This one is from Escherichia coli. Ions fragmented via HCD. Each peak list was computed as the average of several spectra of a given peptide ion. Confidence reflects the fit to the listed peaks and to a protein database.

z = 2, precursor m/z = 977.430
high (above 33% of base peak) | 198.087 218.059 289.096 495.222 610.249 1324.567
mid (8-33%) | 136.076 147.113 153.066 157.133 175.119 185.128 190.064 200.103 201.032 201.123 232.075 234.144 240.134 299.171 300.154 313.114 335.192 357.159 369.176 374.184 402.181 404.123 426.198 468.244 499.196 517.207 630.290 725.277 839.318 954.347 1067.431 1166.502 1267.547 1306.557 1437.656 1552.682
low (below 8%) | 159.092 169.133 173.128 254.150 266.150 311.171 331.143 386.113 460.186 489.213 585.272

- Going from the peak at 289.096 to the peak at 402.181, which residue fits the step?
  Gap of 113.085 observed, consistent with residue mass 113.084 for leucine or isoleucine (L/I).

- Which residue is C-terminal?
  K, lysine.

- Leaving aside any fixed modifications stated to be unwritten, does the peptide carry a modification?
  Yes; carbamidomethylation on C2, deamidation on N14 and carbamidomethylation on C15.

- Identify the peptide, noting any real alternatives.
  GC[Carbamidomethyl]AIDIGTVIDNDN[Deamidated]C[Carbamidomethyl]TSK, secure

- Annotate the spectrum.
  147.113 [y1]; 157.133 [internal AI-CO]; 173.128 [internal TV-CO]; 185.128 [internal AI]; 190.064 [a2]; 201.123 [internal TV]; 218.059 [b2]; 232.075 [internal C[Carbamidomethyl]A]; 234.144 [y2]; 289.096 [b3]; 300.154 [internal AID]; 335.192 [y3]; 374.184 [a4]; 402.181 [b4]; 460.186 [internal C[Carbamidomethyl]AID]; 489.213 [a5]; 495.222 [y4]; 499.196 [b5-H2O]; 517.207 [b5]; 610.249 [y5]; 630.290 [b6]; 725.277 [y6]; 839.318 [y7]; 954.347 [y8]; 1067.431 [y9]; 1166.502 [y10]; 1267.547 [y11]; 1306.557 [y12-H2O]; 1324.567 [y12]; 1437.656 [y13]; 1552.682 [y14]

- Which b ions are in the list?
  b2, b3, b4, b5 and b6.

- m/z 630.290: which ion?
  mz=630.290; ion=b6; description=the first 6 residues (GCAIDI), charge 1+

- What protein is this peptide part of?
  UPF0381 protein YiiS (yiiS, P32162), residues 12 to 29.